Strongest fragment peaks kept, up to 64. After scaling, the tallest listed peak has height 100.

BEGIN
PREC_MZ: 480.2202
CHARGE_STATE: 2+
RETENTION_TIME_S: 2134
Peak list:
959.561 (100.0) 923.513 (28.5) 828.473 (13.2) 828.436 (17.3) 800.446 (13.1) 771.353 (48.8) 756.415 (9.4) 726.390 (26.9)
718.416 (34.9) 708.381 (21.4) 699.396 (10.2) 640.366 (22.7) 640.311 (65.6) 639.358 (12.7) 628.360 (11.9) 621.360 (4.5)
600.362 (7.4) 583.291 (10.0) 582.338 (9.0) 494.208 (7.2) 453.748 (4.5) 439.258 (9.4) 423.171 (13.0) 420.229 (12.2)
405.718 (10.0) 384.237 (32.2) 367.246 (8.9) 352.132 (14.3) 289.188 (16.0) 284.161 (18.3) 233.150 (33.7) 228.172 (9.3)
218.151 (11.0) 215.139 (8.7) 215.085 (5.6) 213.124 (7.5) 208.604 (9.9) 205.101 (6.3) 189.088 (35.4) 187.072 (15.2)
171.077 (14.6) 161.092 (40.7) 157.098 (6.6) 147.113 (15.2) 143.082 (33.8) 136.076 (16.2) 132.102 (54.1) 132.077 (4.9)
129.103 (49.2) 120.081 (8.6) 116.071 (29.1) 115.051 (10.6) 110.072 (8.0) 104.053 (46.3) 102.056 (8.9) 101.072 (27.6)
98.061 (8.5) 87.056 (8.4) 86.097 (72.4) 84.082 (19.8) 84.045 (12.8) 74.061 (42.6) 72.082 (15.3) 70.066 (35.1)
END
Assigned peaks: 74.06 immonium T; 84.08 immonium K-NH3; 104.05 immonium M; 129.10 y1-H2O; 136.08 immonium Y; 147.11 y1; 161.09 a2; 171.08 b2-H2O; 189.09 b2; 218.15 y2; 289.19 y3; 352.13 int MGY; 420.23 y4; 423.17 int GYMA; 583.29 y5; 640.31 y6; 771.35 y7
Candidate sequences: {"STMGYMAAK": "confident"}
Theoretical neutral mass: 958.4252 Da; Matched intensity: 35%; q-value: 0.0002; Protein match: Heat shock protein HSP 90-alpha (HSP90AA1, P07900); Position in protein: 623-631
Probable co-eluting peptide: RPITNGSTL [z=2] - 132.10 y1; 233.15 y2; 367.25 b3; 582.34 b5; 639.36 b6; 726.39 b7

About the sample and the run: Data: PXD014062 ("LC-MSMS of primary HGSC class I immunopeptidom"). The analysed material came from Homo sapiens. Sample details: material: ovarian tumor tissue; clinical group: high-grade serous ovarian carcinoma; extract: MHC class I immunoprecipitated peptides (W6/32). The samples were not digested with a protease. Measured on Q Exactive HF.